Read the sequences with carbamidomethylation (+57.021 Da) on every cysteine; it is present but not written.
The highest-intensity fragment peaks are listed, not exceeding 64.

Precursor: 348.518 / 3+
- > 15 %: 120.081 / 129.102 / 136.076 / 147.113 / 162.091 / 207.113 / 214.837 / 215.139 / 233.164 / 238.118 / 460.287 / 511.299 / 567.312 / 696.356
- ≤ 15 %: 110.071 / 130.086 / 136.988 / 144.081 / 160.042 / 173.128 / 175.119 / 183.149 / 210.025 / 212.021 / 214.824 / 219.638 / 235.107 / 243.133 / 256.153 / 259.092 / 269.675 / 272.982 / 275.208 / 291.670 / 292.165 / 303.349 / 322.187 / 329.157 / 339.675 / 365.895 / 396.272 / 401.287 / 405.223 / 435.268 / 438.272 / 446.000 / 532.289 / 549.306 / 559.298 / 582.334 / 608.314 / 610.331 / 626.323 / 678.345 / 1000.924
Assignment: SFIEEYKK
How sure: near certain, 99%
Formula: C49H74N10O15
Intensity explained: 59%
Bonds covered: 6 of 7
Precursor neutral mass: 1042.532 Da
Residues the ladder does not order: S1-F2
Peak labels:
imm(F): 120.081
y1-H2O: 129.102
y1-NH3: 130.086
imm(Y): 136.076
y1: 147.113
a2: 207.113
int IE-CO: 215.139
y3(2+): 219.638
b2: 235.107
int IE: 243.133
int EE: 259.092
y2: 275.208
int YK: 292.165
y5-H2O(2+): 339.675
y6(2+): 405.223
y3: 438.272
y4-H2O: 549.306
y4: 567.312
y5-H2O: 678.345
y5: 696.356

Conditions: Organism of origin: Nautilia sp. PV-1. Sample details: strain: PV-1; material: cells; genome: NZ_CP026530. Digestion of the proteins employed trypsin. Data acquired on Q Exactive HF.